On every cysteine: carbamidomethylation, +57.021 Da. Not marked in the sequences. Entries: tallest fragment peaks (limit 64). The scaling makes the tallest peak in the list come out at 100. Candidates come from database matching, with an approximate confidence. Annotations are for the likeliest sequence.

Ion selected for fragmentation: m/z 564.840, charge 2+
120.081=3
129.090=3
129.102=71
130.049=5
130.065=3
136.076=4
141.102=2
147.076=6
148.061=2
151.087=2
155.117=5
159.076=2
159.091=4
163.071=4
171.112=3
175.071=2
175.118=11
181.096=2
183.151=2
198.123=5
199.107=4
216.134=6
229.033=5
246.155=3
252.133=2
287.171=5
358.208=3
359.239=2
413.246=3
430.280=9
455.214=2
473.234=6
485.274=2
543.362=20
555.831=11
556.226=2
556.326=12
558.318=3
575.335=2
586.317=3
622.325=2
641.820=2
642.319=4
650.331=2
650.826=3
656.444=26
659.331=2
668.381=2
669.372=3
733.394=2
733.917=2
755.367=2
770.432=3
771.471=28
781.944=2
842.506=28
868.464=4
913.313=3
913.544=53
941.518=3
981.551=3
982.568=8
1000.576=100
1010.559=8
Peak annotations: 175.118 -> y_1 +R, 246.155 -> y_2 +A, 359.239 -> y_3 +L, 430.280 -> y_4 +A, 543.362 -> y_5 +I, 656.444 -> y_6 +I, 771.471 -> y_7 +D, 842.506 -> y_8 +A, 913.544 -> y_9 +A, 1000.576 -> y_10 +S, 216.134 -> b_2 +KS, 287.171 -> b_3 +A, 358.208 -> b_4 +A, 473.234 -> b_5 +D, 586.317 -> b_6 +I, 770.432 -> b_8 +IA, 413.246 -> y_4-17, 982.568 -> y_10-18, 198.123 -> b_2-18, 199.107 -> b_2-17, 555.831 -> prec-18(2+), 556.326 -> prec-17(2+), 159.076 -> int SA
Ranking:
1. KSAADIIALAR (almost certain)
Elemental formula: C49H89N15O15; Matched intensity: 65%; Bonds covered: 10 of 10; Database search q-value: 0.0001; Source protein: Dihydropyrimidinase-related protein 1 (CRMP1, Q14194); Protein positions: 258-268; Measured neutral mass: 1127.665 Da; Order taken from the database: none

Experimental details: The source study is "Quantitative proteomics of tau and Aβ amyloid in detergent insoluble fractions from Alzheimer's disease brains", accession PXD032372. Organism: Homo sapiens. Sample details: material: frontal cortex; clinical group: Alzheimer's disease. Digestion protease: Lys-N. Spectra were acquired by HCD fragmentation; the instrument was Orbitrap Eclipse.